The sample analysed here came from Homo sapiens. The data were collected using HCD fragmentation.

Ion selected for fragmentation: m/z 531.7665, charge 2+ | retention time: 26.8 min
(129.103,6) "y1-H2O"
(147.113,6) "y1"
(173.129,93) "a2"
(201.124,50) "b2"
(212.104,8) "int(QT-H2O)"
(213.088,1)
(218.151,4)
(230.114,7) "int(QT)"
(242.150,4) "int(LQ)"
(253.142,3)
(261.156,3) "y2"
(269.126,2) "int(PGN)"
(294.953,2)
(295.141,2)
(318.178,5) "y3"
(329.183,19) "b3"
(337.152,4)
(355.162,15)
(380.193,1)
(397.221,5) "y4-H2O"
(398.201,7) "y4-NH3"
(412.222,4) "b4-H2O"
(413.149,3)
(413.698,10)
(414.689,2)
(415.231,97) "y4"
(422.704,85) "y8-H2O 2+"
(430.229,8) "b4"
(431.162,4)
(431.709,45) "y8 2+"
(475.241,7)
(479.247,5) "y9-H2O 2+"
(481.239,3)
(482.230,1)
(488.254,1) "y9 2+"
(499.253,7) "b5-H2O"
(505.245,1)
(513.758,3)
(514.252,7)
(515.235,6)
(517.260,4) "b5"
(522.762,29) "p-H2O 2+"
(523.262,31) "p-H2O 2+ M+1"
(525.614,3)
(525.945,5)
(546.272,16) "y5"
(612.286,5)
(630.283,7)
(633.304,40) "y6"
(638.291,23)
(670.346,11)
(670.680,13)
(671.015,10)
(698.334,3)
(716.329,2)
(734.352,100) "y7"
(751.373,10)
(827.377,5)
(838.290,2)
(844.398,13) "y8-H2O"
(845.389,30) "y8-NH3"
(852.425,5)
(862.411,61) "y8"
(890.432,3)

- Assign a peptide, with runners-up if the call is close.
  1. SLQTSMPGNK - 0.99

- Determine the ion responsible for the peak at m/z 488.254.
  Ion y9 2+ is the peak at m/z 488.254: the last 9 residues (LQTSMPGNK), charge 2+.

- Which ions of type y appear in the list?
  y1, y2, y3, y4, y5, y6, y7, y8 and y9.

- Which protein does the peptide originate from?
  Ameloblastin (AMBN, Q9NP70), residues 422 to 431.